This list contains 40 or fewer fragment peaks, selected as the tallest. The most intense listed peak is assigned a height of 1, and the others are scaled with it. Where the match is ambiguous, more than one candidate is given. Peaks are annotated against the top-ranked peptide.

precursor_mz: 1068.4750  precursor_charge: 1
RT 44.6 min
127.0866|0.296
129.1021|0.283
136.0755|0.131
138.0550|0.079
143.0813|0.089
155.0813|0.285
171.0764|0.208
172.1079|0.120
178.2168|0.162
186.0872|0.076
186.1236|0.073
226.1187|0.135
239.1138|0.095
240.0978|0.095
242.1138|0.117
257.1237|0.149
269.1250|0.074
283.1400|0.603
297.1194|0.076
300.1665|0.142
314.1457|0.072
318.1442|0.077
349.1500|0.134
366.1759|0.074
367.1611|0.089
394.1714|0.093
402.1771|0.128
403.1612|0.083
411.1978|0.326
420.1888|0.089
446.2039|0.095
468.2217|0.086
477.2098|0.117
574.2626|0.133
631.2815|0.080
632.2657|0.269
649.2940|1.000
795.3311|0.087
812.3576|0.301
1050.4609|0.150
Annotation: 136.0755 = Y immonium, 257.1237 = b2, 283.1400 = internal PGQ, 314.1457 = internal GQQ, 318.1442 = internal YPG, 349.1500 = y3-H2O, 367.1611 = y3, 411.1978 = internal PGQQ, 420.1888 = b3, 446.2039 = internal QYPG, 468.2217 = internal PGQQG, 477.2098 = y4-H2O, 574.2626 = b5, 632.2657 = y6-NH3, 649.2940 = y6, 795.3311 = y7-NH3, 812.3576 = y7, 1050.4609 = prec-H2O
ID: QQYPGQQGY
Estimated confidence: firm
Formula: C47H65N13O16; Intensity explained: 58%; Bonds covered: 4 of 8; Organism: Homo sapiens

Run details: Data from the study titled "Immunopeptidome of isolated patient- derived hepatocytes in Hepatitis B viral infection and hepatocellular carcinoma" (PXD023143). Material from Homo sapiens was analysed. The sample: extract: HLA-I bound peptides (immunoprecipitation). Prep note: protease digestion skipped. The mass spectrometer used was Orbitrap Fusion Lumos, with HCD as the fragmentation method.